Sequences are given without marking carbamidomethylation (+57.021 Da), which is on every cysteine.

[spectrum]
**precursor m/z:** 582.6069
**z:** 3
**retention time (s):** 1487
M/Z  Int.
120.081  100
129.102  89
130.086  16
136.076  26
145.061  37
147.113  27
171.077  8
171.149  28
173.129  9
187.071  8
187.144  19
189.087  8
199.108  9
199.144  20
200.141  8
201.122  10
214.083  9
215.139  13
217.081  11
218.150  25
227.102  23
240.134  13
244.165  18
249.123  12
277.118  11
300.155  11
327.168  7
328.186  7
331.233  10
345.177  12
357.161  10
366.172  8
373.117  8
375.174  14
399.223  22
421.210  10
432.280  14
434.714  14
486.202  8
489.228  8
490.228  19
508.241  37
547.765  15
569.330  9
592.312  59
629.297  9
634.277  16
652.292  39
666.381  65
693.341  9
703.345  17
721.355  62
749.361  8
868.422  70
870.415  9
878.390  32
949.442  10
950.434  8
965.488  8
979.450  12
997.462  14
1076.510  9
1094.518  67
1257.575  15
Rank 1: GSSEKYPEFECTLAK
Estimated confidence: confident, 99%
Other candidates: none found
Precursor mass error: +0.6 ppm
Backbone bonds with an ion: 12 of 14
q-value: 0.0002
Precursor neutral mass: 1744.799 Da
Stretches of unproven order: G1-S2, S3-E4
Peaks accounted for: 120.081 (Imm-F); 129.102 (y1-H2O+); 868.422 (y7+); 1094.518 (y9+); 721.355 (y6+); 592.312 (y5+); 652.292 (b6+); 145.061 (b2+); 508.241 (int(SEKY)); 878.390 (b8+); 147.113 (y1+); 136.076 (Imm-Y); 218.150 (y2+); 227.102 (int(PE)); 187.144 (int(TL-CO)); 490.228 (y8-H2O++); 703.345 (y6-H2O+); 130.086 (y1-NH3+); 634.277 (b6-H2O+); 1257.575 (y10+); 547.765 (y9++); 432.280 (y4+); 997.462 (y8+); 375.174 (b7++); 434.714 (y7++); 215.139 (int(TL)); 345.177 (int(SEK)); 979.450 (y8-H2O+); 249.123 (int(EF-CO)); 277.118 (int(EF)); 217.081 (int(SE)); 331.233 (y3+); 421.210 (int(EKY)); 201.122 (y2-NH3+); 693.341 (y11++); 214.083 (b3-H2O+); 1076.510 (y9-H2O+); 629.297 (y10++); 199.108 (int(PE-CO)); 366.172 (b7-H2O++); 189.087 (int(SE-CO)); 489.228 (b5+); 200.141 (y2-H2O+); 327.168 (int(SEK-H2O))

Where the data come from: Proteolysis: trypsin. Fragmentation technique: HCD.